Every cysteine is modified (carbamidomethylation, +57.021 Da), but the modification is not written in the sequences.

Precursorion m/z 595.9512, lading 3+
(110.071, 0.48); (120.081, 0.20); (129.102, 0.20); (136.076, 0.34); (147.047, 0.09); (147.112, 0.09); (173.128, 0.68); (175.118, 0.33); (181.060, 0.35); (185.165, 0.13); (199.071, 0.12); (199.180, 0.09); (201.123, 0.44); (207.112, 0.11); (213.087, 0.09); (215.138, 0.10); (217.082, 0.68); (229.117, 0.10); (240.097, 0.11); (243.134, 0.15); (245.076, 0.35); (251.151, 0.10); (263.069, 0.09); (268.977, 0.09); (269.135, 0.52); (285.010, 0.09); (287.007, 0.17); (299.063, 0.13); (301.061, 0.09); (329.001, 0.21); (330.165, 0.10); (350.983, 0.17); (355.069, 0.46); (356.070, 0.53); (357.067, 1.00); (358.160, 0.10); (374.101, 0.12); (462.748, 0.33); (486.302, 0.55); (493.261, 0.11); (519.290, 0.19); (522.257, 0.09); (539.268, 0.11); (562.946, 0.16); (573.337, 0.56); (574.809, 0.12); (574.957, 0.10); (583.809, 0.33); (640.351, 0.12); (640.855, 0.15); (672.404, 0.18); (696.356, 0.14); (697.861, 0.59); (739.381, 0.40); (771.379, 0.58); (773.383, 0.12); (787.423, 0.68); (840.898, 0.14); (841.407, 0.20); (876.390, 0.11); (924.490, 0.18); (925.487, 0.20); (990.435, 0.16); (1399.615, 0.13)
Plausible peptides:
#1 DEM(+15.99)DIELHDVSPITR [secure, 99%]
Molecular formula: C74H120N20O29S
Calculated monoisotopic mass: 1784.8251 Da
Explained intensity: 45%
Cleavages seen: 11 of 14
Matched peaks: 110.07: imm. H, 175.12: y1, 217.08: a2, 245.08: b2, 358.16: int(DIE), 374.10: b3-H2O, 462.75: y8++, 486.30: y4, 519.29: y9++, 573.34: y5, 574.81: y10-H2O++, 583.81: y10++, 640.35: y11++, 640.86: y11++ M+1, 672.40: y6, 697.86: y12++, 739.38: y13-CH4SO++, 771.38: y13++, 787.42: y7, 924.49: y8, 925.49: y8 M+1

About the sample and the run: Species sampled: Homo sapiens. The proteins were cleaved with trypsin. Fragmented by HCD.